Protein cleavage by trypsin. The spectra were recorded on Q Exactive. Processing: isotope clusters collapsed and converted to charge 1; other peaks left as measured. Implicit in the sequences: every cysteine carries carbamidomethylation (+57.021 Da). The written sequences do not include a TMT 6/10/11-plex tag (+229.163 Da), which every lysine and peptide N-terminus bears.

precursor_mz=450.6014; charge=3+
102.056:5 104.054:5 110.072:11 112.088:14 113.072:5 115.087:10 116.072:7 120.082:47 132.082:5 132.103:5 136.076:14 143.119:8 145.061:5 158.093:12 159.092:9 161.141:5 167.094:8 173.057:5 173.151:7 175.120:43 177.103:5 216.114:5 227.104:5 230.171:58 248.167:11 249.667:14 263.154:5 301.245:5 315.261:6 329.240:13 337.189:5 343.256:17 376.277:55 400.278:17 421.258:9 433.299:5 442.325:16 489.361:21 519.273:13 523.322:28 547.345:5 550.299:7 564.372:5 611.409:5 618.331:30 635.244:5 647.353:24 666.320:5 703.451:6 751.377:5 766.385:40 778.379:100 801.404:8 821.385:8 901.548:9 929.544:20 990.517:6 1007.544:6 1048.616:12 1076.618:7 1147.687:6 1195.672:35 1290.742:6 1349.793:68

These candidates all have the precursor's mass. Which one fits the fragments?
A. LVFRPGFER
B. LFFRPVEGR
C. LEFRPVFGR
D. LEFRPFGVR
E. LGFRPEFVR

LGFRPEFVR, listed as E. b and y ions matched to peaks: 4 for A, 3 for B, 3 for C, 4 for D and 11 for E.

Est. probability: 99%
What each peak is: 175.12 [y1]; 421.26 [y3]; 550.30 [y4]; 647.35 [y5]; 1007.54 [y8]; 343.26 [b1]; 400.28 [b2]; 547.35 [b3]; 703.45 [b4]; 929.54 [b6]; 1076.62 [b7]; 158.09 [y1-17]; 990.52 [y8-17]; 315.26 [a1]; 901.55 [a6]; 1048.62 [a7]; 1349.79 [precursor]; 102.06 [imm E]; 112.09 [imm R-17]; 120.08 [imm F]; 230.17 [intact tag]